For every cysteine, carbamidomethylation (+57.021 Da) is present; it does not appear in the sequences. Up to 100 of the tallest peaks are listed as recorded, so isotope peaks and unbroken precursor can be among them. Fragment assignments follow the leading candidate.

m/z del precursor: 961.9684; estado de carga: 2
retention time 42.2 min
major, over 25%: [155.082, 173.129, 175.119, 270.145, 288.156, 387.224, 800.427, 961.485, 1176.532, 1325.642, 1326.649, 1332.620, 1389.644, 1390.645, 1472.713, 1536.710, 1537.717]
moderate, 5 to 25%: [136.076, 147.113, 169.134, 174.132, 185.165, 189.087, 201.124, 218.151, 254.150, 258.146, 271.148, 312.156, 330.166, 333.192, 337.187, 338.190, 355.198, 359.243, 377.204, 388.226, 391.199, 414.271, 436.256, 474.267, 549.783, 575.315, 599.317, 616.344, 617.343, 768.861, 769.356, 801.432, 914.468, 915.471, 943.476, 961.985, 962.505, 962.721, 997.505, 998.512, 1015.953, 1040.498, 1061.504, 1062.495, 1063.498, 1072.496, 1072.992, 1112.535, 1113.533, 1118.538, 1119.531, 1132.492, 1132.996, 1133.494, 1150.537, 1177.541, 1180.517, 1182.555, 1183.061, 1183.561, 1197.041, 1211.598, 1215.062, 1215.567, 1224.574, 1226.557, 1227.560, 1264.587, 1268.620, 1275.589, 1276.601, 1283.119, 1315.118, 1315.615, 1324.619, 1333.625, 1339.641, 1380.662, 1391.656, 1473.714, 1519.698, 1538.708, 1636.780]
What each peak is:
y1 +R	175.119
y3 +AL	359.243
y4 +D	474.267
y5 +T	575.315
y7 +PQ	800.427
y8 +N	914.468
y9 +M[Oxidation]	1061.504
y10 +D	1176.532
y11 +V	1275.589
y12 +G	1332.620
y13 +G	1389.644
y14 +F	1536.710
y14^2	768.861
b2 +ST	189.087
b3 +V	288.156
b4 +V	387.224
y9-CH4SO	997.505
y10-CH4SO	1112.535
y11-CH4SO	1211.598
y12-CH4SO	1268.620
y13-CH4SO	1325.642
y14-CH4SO	1472.713
y14-NH3	1519.698
b3-H2O	270.145
int TV-CO	173.129
int TV	201.124
int TV-CO+i	174.132
b3-H2O+i	271.148
b4+i	388.226
y14^2+i	769.356
y7+i	801.432
y8+i	915.471
y9-CH4SO+i	998.512
y10-CH4SO+i	1113.533
y10+i	1177.541
y11+i	1276.601
y13-CH4SO+i	1326.649
y12+i	1333.625
y13+i	1390.645
y13+2i	1391.656
y14-CH4SO+i	1473.714
y14+i	1537.717
y14+2i	1538.708
What it could be:
1. STVVFGGVDM[Oxidation]NPQTDALR, secure, 99%
Molecular formula: C81H131N23O29S
Theoretical neutral mass: 1921.9204 Da
Intensity explained: 63%
Protein's organism: Cupriavidus necator
Precursor neutral mass: 1921.922 Da

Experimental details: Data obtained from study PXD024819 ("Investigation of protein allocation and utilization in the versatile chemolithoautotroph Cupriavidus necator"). Sample origin: Cupriavidus necator H16. Sample conditions: strain: H16 (DSM 428); genome: GCA_000009285.2; material: whole cells; setting: chemostat steady state; medium: minimal medium, ammonium limitation (fructose carbon source); dilution rate: 0.25 per hour. The proteins were cleaved with trypsin. These are HCD spectra acquired on Q Exactive HF.